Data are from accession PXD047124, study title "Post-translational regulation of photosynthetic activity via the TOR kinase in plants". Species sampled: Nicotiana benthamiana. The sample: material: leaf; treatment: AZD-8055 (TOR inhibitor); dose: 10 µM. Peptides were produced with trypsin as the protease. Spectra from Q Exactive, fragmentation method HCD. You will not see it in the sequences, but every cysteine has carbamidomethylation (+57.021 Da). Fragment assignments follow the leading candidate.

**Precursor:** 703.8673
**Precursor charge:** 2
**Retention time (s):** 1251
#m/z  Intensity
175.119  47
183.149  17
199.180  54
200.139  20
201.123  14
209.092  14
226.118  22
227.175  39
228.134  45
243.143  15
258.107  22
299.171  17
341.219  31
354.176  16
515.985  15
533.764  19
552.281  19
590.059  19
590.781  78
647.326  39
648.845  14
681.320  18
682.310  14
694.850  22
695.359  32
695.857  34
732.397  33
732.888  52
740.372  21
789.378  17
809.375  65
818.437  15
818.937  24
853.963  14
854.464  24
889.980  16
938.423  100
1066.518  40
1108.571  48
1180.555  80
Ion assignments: y1+ at 175.119 | y4+ at 552.281 | y5+ at 681.320 | y6+ at 809.375 | y7+ at 938.423 | y8+ at 1066.518 | y8++ at 533.764 | y9+ at 1180.555 | y9++ at 590.781 | y10++ at 647.326 | b2+ at 227.175 | b3+ at 341.219 | a2+ at 199.180 | precursor-NH3++ at 695.359 | internal-LN-CO at 200.139 | internal-LN at 228.134 | internal-NK at 243.143 | internal-EQ at 258.107 | precursor-NH3++ isotope at 695.857
Best match: ILNKEQEETFR
Confidence in the match: confident
Runners-up: -
Chemical formula: C61H99N17O21; Calculated mass: 1405.7201 Da; Precursor error: -0.1 ppm; Intensity explained: 64%; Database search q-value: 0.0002; Protein match: Uncharacterized protein LOC107794871 (LOC107794871, A0A1S4A8J0); Position in protein: 44-54; Measured neutral mass: 1405.720 Da; Stretches of unproven order: E8-F10